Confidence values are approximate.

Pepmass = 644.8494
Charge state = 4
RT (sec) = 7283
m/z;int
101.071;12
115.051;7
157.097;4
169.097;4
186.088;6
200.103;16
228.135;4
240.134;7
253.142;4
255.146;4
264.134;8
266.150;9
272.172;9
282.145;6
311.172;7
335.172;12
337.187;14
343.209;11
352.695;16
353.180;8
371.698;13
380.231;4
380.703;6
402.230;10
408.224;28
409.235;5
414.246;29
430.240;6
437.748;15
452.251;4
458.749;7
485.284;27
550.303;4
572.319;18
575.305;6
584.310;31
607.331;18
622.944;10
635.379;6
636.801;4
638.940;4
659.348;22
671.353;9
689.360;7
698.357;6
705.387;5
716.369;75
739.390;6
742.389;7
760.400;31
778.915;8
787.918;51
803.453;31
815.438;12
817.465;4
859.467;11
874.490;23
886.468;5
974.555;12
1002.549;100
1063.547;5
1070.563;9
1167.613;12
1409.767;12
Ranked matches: {"[Carbamyl]-AAPRPAPVAQPPAAAPPSAVGSSAAAPR": 0.99}
Mods: carbamylation on the N-terminus; Chemical formula: C112H182N36O34; Precursor mass error: +2.5 ppm; Intensity explained: 84%
Fragment assignments:
101.07  Imm-Q
115.05  b1
157.10  int VG
169.10  int AP
186.09  b2
200.10  int AQ
228.14  int AVG
240.13  int PAA
255.15  a3
264.13  int PPS-18
266.15  int PAP
272.17  y2
282.15  int PPS
311.17  int PAAA
337.19  int PPAA
343.21  y3
352.70  b7(2+)
353.18  int APPS
402.23  b8(2+)
408.22  y9(2+)
414.25  y4
437.75  b9(2+)
452.25  int PPSAV
485.28  y5
550.30  b11(2+)
572.32  y6
575.31  y13-18(2+)
584.31  y13(2+)
607.33  b6
659.35  y7
698.36  y8-18
705.39  b15(2+)
716.37  y8
739.39  y17(2+)
778.92  y18-18(2+)
787.92  y18(2+)
803.45  b8
815.44  y9
859.47  prec(3+)
874.49  b9
886.47  y10
974.56  a10
1002.55  b10
1070.56  y12
1167.61  y13
1409.77  b15

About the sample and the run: Organism of origin: Homo sapiens. Sample conditions: material: cells; strain: 143B.TK- and its rho0 derivative (mixed); method: SILAC labelling, Q Exactive; silac mix: rho0 cells versus parental 143B.TK- cells. The digesting enzyme was trypsin. The data were collected using HCD fragmentation.